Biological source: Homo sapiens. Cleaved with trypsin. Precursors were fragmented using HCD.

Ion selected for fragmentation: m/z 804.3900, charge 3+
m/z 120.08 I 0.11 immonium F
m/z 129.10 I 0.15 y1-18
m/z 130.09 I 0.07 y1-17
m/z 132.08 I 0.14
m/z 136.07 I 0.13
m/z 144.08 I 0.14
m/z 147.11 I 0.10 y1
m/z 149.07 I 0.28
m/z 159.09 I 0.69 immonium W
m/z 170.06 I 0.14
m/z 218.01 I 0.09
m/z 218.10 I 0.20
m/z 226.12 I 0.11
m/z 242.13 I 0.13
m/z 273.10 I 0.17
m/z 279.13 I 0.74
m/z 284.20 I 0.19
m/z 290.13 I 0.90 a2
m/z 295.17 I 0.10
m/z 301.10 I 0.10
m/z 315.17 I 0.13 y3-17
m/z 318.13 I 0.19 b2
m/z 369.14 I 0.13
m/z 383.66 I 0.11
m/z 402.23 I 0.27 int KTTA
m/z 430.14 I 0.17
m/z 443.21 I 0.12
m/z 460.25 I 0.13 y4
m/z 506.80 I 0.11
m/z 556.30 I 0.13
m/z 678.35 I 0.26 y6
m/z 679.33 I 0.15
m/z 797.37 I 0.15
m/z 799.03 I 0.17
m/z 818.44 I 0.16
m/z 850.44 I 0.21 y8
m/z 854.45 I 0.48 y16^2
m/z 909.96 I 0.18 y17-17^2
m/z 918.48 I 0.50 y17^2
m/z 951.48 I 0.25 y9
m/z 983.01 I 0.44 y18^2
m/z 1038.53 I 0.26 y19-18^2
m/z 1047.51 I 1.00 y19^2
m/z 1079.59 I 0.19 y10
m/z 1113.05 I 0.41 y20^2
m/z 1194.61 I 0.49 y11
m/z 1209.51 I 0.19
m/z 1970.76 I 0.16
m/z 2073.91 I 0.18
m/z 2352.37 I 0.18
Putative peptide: WMEEQAQ[Deamidated]SLIDKTTAAFQQGK - leaning, 80%; or WMEEQ[Deamidated]AQSLIDKTTAAFQQGK - doubtful, 20%
The fragments leave the site open.
Protein: U1 small nuclear ribonucleoprotein C (SNRPC, P09234)
Position in protein: 41-61
Measured neutral mass: 2410.148 Da